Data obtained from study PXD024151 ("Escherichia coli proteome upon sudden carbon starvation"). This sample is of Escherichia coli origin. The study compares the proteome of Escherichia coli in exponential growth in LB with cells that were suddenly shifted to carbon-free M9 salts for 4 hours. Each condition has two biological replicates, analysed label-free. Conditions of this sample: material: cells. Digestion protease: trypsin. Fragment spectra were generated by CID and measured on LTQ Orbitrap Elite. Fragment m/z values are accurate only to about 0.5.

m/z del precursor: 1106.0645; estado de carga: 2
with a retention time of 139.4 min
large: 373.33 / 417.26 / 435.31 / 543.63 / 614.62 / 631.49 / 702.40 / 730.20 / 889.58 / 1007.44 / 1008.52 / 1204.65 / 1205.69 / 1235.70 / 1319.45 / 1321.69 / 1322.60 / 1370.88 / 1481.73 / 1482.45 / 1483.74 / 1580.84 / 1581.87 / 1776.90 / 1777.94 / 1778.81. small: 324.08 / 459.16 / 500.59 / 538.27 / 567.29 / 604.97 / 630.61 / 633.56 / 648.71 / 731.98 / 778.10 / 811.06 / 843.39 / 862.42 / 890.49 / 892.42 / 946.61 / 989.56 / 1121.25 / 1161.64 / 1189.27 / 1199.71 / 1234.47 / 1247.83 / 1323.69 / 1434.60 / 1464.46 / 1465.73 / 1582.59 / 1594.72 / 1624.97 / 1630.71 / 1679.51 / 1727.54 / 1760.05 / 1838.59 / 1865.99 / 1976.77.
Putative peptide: SM(+15.99)ISPVVC(+57.02)SNIDDFSGLIIK
Confidence: 99%
Mass error: +8.2 ppm | Explained intensity: 52% | Bond coverage: 11 of 19 | Protein match: PTS system N-acetylglucosamine-specific EIICBA component (nagE, P09323) | Species: Escherichia coli | Measured neutral mass: 2210.114 Da | Residues the ladder does not order: S1-S4, P5-V6, N10-I11, G16-L17, I18-K20
Fragment matches:
- 373.33: y3+
- 417.26: b4-H2O+
- 435.31: b4+
- 543.63: y5+
- 630.61: y6+
- 631.49: b6+
- 702.40: a7+
- 730.20: b7+
- 862.42: a8+
- 892.42: y8+
- 1007.44: y9+
- 1008.52: y9+ iso1
- 1204.65: b11+
- 1205.69: b11+ iso1
- 1234.47: y11+
- 1319.45: b12+
- 1321.69: y12+
- 1322.60: y12+ iso1
- 1434.60: b13+
- 1481.73: y13+
- 1580.84: y14+
- 1581.87: y14+ iso1
- 1776.90: y16+
- 1838.59: b17+